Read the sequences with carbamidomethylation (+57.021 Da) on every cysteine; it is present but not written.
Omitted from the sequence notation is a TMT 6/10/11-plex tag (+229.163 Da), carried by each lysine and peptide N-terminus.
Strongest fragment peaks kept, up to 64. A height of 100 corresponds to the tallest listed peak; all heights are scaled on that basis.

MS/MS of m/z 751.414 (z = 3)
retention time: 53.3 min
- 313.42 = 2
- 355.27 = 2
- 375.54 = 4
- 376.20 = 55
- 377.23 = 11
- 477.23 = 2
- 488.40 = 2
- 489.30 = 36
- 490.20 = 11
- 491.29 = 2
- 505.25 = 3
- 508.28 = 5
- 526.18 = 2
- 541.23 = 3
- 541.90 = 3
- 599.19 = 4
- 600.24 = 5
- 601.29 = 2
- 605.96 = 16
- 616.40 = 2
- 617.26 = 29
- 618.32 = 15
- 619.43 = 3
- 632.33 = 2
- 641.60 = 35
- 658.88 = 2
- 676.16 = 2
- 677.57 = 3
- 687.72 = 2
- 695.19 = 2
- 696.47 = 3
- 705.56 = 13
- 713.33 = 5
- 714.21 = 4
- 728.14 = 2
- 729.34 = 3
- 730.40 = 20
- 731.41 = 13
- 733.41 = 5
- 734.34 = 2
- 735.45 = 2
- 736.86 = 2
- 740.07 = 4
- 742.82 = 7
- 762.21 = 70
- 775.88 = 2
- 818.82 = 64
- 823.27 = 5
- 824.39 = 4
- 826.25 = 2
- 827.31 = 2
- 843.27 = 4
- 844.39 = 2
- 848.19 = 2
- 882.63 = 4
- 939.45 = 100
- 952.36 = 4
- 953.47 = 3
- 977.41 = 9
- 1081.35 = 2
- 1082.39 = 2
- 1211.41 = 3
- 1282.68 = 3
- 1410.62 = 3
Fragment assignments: {"y1": 376.20, "y1 isotope": 377.23, "y2": 489.30, "y2 isotope": 490.20, "b7++": 541.23, "b8++": 605.96, "y3": 617.26, "y3 isotope": 618.32, "b9++": 641.60, "b4": 676.16, "b10++": 705.56, "y4": 730.40, "b11++": 762.21, "b12++": 818.82, "b5": 823.27, "b14++": 939.45, "b6": 952.36, "b7": 1081.35, "y9-H2O": 1282.68}
First choice: VDMTFEEEAQLLQLK
P(correct): 0.99
Elemental formula: C95[13C]8H168N20[15N]2O31S; Calculated mass: 2251.2176 Da; Bonds covered: 11 of 14; Source protein: Peptidyl-prolyl cis-trans isomerase FKBP8 (FKBP8, Q14318); Observed mass: 2251.220 Da; Order not shown by the fragments: V1-T4

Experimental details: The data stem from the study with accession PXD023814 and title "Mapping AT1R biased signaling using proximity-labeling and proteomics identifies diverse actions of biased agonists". The biological material was derived from Homo sapiens. Conditions of this sample: material: cells (streptavidin-enriched proximity-labeled proteins); genotype: doxycycline-inducible AT1R-APEX overexpression; extract: biotin-streptavidin enrichment; method: TMT multiplexed labeling, Orbitrap. Digested with trypsin. Ion dissociation was performed by CID. Expect fragment mass errors of up to 0.5 m/z.